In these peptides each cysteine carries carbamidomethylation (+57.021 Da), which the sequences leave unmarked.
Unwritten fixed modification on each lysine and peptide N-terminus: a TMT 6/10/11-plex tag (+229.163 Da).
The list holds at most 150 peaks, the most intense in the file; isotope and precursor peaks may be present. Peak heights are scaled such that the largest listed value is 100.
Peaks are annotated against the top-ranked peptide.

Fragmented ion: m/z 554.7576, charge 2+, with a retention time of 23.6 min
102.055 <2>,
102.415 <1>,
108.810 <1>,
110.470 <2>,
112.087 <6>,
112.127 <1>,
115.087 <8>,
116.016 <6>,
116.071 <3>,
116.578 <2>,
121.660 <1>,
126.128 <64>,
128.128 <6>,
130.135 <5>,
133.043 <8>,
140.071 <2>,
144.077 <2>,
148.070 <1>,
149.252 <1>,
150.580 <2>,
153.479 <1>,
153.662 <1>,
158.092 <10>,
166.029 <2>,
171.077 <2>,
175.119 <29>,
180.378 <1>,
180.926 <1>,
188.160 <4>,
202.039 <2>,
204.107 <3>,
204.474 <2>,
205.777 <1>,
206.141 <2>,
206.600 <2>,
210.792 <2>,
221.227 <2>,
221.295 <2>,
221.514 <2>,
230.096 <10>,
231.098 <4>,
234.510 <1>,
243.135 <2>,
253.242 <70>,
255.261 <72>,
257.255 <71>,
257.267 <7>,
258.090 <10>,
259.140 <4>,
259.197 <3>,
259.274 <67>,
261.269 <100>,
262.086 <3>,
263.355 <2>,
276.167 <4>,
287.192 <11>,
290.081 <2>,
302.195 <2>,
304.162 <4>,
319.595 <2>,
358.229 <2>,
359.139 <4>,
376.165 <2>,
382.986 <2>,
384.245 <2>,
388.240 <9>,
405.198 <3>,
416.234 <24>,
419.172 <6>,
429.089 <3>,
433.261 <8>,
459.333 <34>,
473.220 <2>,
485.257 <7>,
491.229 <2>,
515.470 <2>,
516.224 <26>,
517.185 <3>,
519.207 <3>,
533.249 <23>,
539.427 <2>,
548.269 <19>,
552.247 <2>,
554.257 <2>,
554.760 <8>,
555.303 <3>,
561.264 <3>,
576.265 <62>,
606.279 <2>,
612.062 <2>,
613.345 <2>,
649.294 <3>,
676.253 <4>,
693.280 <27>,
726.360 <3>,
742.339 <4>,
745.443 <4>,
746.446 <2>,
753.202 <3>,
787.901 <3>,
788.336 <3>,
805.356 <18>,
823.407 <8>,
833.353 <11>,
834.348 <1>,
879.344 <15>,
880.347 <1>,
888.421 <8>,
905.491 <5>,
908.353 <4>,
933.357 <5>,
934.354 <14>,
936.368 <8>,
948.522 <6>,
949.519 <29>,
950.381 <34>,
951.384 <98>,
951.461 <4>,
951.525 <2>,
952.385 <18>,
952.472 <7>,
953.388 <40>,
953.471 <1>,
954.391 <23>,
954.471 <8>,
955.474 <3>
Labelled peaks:
102.055  immonium E
112.087  immonium R-NH3
126.128  reporter
128.128  reporter
130.135  reporter
133.043  immonium C(cam)
158.092  y(1)-NH3
175.119  y(1)
259.140  y(2)-NH3
259.197  a(1)
276.167  y(2)
287.192  b(1)
359.139  int. PCT
388.240  a(2)
416.234  b(2)
419.172  y(3)-NH3
516.224  y(4)-NH3
533.249  y(4)
548.269  a(3)
554.760  parent^2+
576.265  b(3)
676.253  y(5)-NH3
693.280  y(5)
805.356  a(5)
833.353  b(5)
834.348  b(5) iso1
Rank 1: GECPCTR (90%)
Modifications: only the fixed ones | Matched intensity: 29% | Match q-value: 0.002 | Precursor neutral mass: 1107.501 Da | Order not shown by the fragments: P4-C5

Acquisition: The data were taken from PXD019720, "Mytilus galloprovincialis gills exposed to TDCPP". The sample was obtained from Mytilus galloprovincialis. The sample: run type: fraction series; material: gills; mixed conditions: control, solvent control (acetone) and TDCPP 10 µg/L at 7 and 28 days; extract: high pH reversed-phase peptide fraction; fraction: fraction 1. Proteolysis was carried out with trypsin. The mass spectrometer used for acquisition was LTQ Orbitrap Elite.